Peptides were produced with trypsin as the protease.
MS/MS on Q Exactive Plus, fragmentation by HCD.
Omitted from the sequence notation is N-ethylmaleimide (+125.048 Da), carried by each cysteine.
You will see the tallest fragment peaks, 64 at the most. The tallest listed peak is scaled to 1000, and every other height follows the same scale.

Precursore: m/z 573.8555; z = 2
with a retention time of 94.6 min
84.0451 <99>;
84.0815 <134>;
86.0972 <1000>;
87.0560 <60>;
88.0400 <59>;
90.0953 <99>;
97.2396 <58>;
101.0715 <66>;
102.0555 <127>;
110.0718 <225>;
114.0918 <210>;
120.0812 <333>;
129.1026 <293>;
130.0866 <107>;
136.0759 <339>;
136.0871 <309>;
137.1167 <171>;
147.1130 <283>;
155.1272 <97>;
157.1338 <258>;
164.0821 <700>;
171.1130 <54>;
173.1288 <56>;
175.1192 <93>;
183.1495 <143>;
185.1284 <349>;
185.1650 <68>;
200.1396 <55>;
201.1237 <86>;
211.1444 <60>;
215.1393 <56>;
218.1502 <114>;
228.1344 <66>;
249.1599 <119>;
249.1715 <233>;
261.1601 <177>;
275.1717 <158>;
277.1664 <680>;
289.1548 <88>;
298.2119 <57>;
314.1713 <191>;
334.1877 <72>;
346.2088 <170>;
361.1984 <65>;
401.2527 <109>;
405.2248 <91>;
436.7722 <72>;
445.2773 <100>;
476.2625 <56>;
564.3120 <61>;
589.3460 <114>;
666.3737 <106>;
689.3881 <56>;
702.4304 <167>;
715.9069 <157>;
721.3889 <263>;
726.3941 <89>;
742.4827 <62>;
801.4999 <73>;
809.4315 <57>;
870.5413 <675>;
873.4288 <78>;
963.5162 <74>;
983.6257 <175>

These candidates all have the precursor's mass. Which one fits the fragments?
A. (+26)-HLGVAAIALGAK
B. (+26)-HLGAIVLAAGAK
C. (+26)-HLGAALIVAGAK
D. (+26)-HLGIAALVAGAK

C, namely (+26)-HLGAALIVAGAK.

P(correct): 85%
Assigned peaks: 147.1130: y1, 218.1502: y2, 275.1717: y3, 346.2088: y4, 445.2773: y5, 742.4827: y8, 870.5413: y10, 983.6257: y11, 164.0821: b1, 277.1664: b2, 334.1877: b3, 405.2248: b4, 476.2625: b5, 589.3460: b6, 702.4304: b7, 801.4999: b8, 401.2527: b8^2, 436.7722: b9^2, 129.1026: y1-H2O, 130.0866: y1-NH3, 200.1396: y2-H2O, 201.1237: y2-NH3, 136.0871: a1, 249.1715: a2, 157.1338: int. AL-CO, 171.1130: int. LG, 185.1284: int. AL, 228.1344: int. VAG, 298.2119: int. ALI, 84.0815: immonium K-NH3, 86.0972: immonium L/I, 110.0718: immonium H